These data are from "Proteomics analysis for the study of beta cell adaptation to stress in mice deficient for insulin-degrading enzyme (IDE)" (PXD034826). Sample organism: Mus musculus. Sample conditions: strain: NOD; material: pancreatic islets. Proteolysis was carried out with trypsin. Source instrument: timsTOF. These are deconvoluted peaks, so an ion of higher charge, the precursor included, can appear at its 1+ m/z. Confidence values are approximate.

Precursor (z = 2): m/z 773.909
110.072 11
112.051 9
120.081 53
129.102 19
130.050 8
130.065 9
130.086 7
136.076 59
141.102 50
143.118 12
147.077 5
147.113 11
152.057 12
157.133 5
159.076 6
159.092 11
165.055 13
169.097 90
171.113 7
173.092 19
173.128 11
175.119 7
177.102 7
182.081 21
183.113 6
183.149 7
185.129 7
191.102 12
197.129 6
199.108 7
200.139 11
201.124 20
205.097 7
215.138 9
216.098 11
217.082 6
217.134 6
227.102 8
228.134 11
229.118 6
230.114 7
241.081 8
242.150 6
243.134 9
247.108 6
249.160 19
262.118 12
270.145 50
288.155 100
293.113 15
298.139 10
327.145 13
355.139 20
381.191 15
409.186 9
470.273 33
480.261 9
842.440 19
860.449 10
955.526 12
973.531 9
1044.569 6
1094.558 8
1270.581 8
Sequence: TPIGSFLGSLASQPAT (probable)
Modifications: none | Molecular formula: C69H111N17O23 | Calculated monoisotopic mass: 1545.8039 Da | Intensity explained: 30% | Protein's organism: Mus musculus | Stretches of unproven order: T1-P2, I3-S9, S12-Q13, A15-T16
Fragment ions:
mz,ion
288.155,y3
120.081,immonium F
270.145,y3-H2O
842.440,b9-H2O
173.092,y2-H2O
191.102,y2
955.526,b10-H2O
860.449,b9
973.531,b10
171.113,a2
199.108,b2
1044.569,b11